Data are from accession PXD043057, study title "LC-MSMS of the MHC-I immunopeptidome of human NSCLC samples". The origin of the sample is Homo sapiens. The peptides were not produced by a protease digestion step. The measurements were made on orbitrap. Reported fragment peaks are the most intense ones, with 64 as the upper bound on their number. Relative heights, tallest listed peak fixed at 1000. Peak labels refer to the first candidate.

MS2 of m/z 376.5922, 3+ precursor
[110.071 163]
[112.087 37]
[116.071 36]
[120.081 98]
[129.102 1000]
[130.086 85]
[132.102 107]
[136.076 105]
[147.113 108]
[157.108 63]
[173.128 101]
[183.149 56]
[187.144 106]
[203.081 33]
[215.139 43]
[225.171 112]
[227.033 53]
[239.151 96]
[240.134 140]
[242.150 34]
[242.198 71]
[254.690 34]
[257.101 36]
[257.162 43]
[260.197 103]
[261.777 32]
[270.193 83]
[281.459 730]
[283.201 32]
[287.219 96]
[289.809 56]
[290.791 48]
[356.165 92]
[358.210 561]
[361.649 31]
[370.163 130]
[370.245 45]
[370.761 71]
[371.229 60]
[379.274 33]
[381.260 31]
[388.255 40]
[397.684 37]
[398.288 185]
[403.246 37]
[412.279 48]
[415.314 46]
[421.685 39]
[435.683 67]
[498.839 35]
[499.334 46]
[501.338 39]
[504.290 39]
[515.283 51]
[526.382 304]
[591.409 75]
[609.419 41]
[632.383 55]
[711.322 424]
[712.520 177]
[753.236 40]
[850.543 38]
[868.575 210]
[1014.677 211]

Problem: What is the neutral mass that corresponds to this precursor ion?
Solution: 1126.755 Da, the result of (m/z minus 1.00728) times 3.

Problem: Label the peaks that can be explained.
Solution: 112.09 -> Imm-R-NH3 | 132.10 -> y1 | 242.20 -> a2 | 254.69 -> b4-H2O++ | 260.20 -> y2 | 270.19 -> b2 | 370.25 -> y3-H2O | 370.76 -> b6++ | 371.23 -> y3-NH3 | 381.26 -> b3-NH3 | 388.26 -> y3 | 398.29 -> b3 | 498.84 -> b8++ | 501.34 -> y4 | 526.38 -> b4 | 609.42 -> b5-H2O | 868.58 -> b7

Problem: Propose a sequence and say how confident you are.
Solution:
  RIKKTLQKI	99%

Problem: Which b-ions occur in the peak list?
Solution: b2, b3, b4, b6, b7 and b8.

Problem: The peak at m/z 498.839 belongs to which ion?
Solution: Peak at m/z 498.839, assigned b8++: the first 8 residues (RIKKTLQK), charge 2+.

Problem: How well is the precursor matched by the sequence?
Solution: Theoretical m/z 376.5923; mass error -0.2 ppm.

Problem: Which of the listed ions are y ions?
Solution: y1, y2, y3 and y4.